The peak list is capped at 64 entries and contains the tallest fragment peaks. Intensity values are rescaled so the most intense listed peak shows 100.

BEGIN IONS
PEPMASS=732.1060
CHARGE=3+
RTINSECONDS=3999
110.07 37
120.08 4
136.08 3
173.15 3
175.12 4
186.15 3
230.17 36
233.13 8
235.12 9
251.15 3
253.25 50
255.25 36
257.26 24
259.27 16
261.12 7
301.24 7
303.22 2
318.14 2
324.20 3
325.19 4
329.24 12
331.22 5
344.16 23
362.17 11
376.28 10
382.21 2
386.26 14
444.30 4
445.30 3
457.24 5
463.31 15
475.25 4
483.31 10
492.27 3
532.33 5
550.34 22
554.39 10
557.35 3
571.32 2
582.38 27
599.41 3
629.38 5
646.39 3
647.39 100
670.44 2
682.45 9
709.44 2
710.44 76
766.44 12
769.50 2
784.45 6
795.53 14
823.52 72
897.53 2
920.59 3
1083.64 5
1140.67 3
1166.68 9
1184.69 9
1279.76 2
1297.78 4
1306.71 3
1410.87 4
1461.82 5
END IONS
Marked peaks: [(376.28, "y1"), (463.31, "y2"), (550.34, "y3"), (647.39, "y4"), (324.20, "y4(2+)"), (784.45, "y5"), (897.53, "y6"), (329.24, "b1"), (386.26, "b2"), (483.31, "b3"), (582.38, "b4"), (710.44, "b5"), (823.52, "b6"), (1083.64, "b8"), (1184.69, "b9"), (1297.78, "b10"), (1410.87, "b11"), (445.30, "y2-H2O"), (532.33, "y3-H2O"), (629.38, "y4-H2O"), (766.44, "y5-H2O"), (1166.68, "b9-H2O"), (1279.76, "b10-H2O"), (301.24, "a1"), (554.39, "a4"), (682.45, "a5"), (795.53, "a6"), (233.13, "int. PY-CO"), (235.12, "int. HP"), (251.15, "int. LH"), (261.12, "int. PY"), (325.19, "int. PVQ"), (344.16, "int. PYT-H2O"), (362.17, "int. PYT"), (382.21, "int. GPVQ"), (475.25, "int. LPYT"), (110.07, "imm. H"), (136.08, "imm. Y"), (230.17, "whole tag")]
Leading candidate: (+229.16)-VGPVQLPYTLLHPSSK(+229.16)
Probability: 0.99
Formula: C97[13C]8H170N22[15N]2O26
Backbone bonds with an ion: 14 of 15
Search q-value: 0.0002

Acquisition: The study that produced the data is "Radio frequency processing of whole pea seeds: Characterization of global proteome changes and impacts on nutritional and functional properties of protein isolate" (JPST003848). This sample is of Lathyrus oleraceus subsp. oleraceus origin. Experimental condition: material: seed protein isolate. Proteins were digested with trypsin. The instrument used was Q Exactive.